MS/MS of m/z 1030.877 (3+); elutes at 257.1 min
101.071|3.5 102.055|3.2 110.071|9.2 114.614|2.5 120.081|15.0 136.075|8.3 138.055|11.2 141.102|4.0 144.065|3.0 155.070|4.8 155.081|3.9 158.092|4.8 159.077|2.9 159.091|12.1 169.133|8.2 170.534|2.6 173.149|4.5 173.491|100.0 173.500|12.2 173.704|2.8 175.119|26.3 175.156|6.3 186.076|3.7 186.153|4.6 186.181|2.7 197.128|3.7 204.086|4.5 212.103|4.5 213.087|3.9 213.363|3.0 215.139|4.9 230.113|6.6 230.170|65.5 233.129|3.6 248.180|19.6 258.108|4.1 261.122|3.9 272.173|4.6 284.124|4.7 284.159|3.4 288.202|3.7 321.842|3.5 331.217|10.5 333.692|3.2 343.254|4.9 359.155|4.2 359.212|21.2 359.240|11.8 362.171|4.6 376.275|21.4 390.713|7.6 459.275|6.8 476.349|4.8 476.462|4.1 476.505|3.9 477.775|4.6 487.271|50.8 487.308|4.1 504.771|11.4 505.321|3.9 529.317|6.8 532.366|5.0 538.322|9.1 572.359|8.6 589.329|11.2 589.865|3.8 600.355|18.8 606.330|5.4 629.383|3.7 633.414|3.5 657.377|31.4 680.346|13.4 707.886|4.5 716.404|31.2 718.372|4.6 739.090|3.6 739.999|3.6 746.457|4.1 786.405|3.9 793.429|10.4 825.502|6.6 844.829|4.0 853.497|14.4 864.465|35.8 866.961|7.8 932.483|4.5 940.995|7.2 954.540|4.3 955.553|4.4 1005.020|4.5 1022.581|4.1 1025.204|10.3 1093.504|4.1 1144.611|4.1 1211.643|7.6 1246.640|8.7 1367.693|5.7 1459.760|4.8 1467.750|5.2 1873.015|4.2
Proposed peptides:
#1 (tmt)-EQLGPVTQEFWDNLEK(tmt)ETEALR | 0.99
Formula: C132[13C]8H218N32[15N]2O44; Calculated monoisotopic mass: 3089.6075 Da; Intensity explained: 46%; Backbone bonds with an ion: 16 of 21; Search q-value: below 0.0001; Observed mass: 3089.609 Da; Order not shown by the fragments: P5-V6, W11-D12, N13-E15, T18-E19
Explained peaks: immonium Q (101.071), immonium E (102.055), immonium F (120.081), y1-NH3+ (158.092), immonium W (159.091), y1+ (175.119), whole tag (230.170), y2+ (288.202), a1+ (331.217), TQE internal (359.155), b1+ (359.212), y3+ (359.240), a2+ (459.275), b2+ (487.271), y7-H2O++ (529.317), y7++ (538.322), a3+ (572.359), y5+ (589.329), b3+ (600.355), a4+ (629.383), b4+ (657.377), y10-NH3++ (707.886), y10++ (716.404), y6+ (718.372), a6+ (825.502), b6+ (853.497), y12++ (866.961), b7+ (954.540), y14++ (1005.020), precursor-NH3+++ (1025.204), b9+ (1211.643)

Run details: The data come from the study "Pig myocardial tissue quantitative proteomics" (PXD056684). Sample: Sus scrofa domesticus. The sample: strain: Large White; material: myocardial tissue. Digested with trypsin. Instrument and fragmentation method: Orbitrap Fusion, HCD.